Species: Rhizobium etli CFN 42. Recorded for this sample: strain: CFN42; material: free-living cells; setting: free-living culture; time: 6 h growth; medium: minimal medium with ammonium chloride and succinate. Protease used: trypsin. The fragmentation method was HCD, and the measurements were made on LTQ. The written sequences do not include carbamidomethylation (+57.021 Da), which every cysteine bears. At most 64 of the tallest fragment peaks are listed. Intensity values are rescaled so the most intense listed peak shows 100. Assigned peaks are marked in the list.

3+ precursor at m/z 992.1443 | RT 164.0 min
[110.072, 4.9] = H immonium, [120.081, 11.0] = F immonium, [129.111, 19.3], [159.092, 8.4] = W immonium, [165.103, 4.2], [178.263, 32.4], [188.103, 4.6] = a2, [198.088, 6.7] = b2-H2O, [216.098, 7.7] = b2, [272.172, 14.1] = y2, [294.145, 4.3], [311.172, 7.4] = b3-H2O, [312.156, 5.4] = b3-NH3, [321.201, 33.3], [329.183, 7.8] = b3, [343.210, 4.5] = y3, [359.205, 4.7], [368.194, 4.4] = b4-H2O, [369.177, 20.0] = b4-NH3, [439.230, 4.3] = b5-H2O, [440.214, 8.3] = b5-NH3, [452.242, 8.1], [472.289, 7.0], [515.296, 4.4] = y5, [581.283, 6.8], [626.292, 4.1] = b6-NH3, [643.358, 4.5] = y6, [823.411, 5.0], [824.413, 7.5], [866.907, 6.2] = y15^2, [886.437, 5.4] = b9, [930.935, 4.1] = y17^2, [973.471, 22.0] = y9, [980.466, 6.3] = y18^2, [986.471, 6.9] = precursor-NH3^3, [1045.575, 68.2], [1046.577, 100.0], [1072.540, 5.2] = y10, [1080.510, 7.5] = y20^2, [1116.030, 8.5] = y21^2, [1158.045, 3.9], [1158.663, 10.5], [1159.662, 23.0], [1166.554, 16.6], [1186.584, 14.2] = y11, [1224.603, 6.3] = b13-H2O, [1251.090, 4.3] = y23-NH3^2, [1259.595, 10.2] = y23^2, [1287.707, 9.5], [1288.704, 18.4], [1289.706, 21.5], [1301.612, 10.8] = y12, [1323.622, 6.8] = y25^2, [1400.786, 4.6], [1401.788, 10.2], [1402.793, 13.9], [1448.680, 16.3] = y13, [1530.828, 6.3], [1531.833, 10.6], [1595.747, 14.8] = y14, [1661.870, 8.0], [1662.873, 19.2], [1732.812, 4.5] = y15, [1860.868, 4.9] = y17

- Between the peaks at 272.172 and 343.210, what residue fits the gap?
  The gap equals 71.038 and corresponds to alanine (A), which has a residue mass of 71.037.

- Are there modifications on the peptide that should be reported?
  No, none.

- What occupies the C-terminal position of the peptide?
  Arginine (R).

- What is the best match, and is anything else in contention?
  QSLGAWTAAEVGAHFFDNVSNEQTAAPR, 0.99